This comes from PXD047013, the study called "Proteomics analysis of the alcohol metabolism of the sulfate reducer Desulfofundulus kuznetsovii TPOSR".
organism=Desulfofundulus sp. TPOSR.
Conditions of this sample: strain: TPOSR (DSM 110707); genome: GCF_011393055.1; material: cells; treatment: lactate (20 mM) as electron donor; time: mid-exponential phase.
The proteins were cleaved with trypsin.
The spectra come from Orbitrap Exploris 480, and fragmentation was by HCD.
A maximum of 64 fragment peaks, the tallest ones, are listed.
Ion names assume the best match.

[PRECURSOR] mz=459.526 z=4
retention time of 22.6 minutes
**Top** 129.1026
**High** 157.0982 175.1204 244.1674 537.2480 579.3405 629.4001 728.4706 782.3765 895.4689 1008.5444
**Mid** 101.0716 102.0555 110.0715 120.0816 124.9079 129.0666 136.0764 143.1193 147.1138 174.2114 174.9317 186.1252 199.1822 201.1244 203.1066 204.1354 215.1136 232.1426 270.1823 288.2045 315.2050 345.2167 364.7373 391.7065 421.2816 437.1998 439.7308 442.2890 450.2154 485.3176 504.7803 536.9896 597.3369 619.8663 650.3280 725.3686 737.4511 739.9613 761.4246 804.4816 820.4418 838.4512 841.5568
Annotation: 101.07 -> GA-CO internal, 102.06 -> immonium E, 129.07 -> GA internal, 129.10 -> a2, 147.11 -> y1, 157.10 -> b2, 186.13 -> GK internal, 201.12 -> VT internal, 244.17 -> y2, 270.18 -> LVG internal, 315.21 -> y6++, 345.22 -> y3, 364.74 -> y7++, 421.28 -> y8++, 579.34 -> y17+++, 629.40 -> y6, 728.47 -> y7, 739.96 -> y14++, 804.48 -> y15++, 841.56 -> y8
Rank 1: VGAEVRPGDILVGKVTPK - 99%
Cleavages seen: 10 of 17; Order not fixed by the main ion series: V5-I10, G13-V15